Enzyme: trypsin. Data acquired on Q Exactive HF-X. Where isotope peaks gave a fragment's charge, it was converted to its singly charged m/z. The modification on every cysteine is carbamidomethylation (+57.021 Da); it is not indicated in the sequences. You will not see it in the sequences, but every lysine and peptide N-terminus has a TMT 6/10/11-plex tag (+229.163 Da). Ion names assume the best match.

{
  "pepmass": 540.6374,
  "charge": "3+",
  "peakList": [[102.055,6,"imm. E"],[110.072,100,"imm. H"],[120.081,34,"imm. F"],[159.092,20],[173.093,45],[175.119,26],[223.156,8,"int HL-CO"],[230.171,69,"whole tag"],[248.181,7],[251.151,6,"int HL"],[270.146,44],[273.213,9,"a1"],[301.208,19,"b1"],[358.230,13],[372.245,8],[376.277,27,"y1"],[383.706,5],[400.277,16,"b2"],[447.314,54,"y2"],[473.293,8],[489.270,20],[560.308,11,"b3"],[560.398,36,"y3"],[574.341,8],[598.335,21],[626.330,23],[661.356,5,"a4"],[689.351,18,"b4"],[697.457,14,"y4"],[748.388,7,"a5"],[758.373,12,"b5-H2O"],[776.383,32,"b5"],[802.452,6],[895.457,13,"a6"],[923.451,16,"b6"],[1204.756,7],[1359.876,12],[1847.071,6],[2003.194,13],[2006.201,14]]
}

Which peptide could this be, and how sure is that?
AVCESFHLAK
ID confidence: firm